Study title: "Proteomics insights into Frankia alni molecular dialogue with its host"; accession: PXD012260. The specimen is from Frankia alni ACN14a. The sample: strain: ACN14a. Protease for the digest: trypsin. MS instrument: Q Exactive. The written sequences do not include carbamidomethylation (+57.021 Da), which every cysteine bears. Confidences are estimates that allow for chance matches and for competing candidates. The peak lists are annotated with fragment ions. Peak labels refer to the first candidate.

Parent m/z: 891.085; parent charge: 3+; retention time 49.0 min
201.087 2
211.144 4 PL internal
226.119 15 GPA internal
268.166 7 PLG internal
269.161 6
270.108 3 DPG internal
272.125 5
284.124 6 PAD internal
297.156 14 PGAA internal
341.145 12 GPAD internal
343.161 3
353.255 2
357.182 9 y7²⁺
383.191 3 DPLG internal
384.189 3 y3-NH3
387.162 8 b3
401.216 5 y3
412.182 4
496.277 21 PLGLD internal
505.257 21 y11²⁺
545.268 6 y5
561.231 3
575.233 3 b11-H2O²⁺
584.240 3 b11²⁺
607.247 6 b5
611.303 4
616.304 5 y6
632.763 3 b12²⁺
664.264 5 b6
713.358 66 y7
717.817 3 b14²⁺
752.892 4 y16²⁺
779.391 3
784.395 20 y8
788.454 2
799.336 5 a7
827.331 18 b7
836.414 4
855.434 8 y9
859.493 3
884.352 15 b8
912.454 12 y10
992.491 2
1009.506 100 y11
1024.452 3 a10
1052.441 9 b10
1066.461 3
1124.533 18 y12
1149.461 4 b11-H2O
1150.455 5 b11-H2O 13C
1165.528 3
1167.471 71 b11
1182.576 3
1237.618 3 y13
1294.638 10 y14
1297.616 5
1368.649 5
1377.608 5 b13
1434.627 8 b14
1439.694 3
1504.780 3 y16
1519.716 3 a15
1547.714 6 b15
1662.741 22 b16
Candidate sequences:
1) RDDGYGYGPADPLGLDPGAAPAGSPER | 0.99
Modifications: none; Share of listed intensity explained: 90%; Precursor neutral mass: 2670.233 Da
Another precursor seems to contribute: AEAAAADCYAALDLATGK (2+, m/z 891.42): b2 201.087, b3 272.125, b4 343.161, y8 788.454, y9 859.493, y11 1182.576, y12 1297.616, y13 1368.649